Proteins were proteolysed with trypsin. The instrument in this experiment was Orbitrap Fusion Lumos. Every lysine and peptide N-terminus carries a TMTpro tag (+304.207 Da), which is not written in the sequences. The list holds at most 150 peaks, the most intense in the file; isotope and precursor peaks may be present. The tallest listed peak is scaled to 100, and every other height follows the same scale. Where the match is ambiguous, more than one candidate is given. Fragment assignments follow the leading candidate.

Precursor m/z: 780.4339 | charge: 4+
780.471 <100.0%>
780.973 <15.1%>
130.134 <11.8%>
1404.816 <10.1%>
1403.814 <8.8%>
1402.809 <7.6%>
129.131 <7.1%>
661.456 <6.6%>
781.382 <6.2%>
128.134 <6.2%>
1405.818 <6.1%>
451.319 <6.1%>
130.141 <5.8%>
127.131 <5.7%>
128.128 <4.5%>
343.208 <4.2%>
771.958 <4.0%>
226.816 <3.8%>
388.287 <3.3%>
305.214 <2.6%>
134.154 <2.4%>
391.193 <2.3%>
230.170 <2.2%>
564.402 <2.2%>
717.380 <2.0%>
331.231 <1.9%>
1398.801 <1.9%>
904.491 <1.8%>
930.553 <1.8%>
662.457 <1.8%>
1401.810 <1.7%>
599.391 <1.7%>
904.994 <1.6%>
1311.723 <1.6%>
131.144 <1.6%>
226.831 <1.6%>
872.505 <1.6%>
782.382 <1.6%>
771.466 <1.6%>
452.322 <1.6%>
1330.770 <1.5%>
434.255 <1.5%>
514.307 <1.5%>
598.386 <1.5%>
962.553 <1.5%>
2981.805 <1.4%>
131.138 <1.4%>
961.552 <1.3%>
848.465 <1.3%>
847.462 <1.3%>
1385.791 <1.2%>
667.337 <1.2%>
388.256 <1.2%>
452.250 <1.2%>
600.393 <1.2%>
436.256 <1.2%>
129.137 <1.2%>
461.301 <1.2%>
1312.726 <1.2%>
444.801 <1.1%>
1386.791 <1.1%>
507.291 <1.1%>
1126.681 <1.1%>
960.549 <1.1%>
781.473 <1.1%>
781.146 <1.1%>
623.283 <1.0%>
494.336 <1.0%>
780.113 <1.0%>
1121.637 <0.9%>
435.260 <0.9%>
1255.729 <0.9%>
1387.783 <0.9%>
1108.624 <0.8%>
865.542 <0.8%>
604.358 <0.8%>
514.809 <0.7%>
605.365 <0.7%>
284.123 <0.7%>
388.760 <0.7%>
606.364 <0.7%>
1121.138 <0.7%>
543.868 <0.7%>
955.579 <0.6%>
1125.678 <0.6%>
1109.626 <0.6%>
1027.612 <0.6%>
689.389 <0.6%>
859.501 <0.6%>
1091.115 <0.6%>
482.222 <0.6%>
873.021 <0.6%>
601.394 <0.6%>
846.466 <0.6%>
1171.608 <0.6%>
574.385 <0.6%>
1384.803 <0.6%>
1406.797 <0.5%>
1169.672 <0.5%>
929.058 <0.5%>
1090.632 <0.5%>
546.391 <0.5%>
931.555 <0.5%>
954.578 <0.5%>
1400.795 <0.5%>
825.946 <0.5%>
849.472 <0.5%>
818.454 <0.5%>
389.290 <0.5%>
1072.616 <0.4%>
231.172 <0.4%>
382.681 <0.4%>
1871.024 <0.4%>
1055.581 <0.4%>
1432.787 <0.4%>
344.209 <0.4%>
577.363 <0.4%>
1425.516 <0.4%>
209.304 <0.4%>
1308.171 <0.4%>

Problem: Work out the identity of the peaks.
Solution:
- y1 +K, 451.319
- y2 +L, 564.402
- y3 +P, 661.456
- y3^2, 331.231
- y5 +GF, 865.542
- y9, 1311.723
- y11^2 +IK, 929.058
- y14^2 +SAQ(deam), 1072.616
- y15^2 +P, 1121.138
- y16^2 +P, 1169.672
- b1 +M(ox), 452.250
- b3 +TN, 667.337
- b11^2, 904.491
- y2-H2O, 546.391
- b4-CH4SO, 717.380
- PGE internal, 284.123
- PPSAQ(deam) internal, 482.222
- PSAQ(deam)IK internal, 930.553
- tag ion, 305.214
- reporter, 127.131
- reporter, 128.128
- reporter, 128.134
- reporter, 129.131
- reporter, 129.137
- reporter, 130.134
- reporter, 130.141
- reporter, 131.138
- reporter, 131.144
- reporter, 134.154
- y1 M+1, 452.322
- y3 M+1, 662.457
- b11^2 M+1, 904.994
- PSAQ(deam)IK internal M+1, 931.555
- y15^2 M+1, 1121.637
- y9 M+1, 1312.726

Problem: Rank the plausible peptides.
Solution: M(ox)TNNPPSAQ(deam)IKPGEYGFPLK
Est. probability: 95%
Competing matches: none

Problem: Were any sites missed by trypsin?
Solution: No missed cleavages.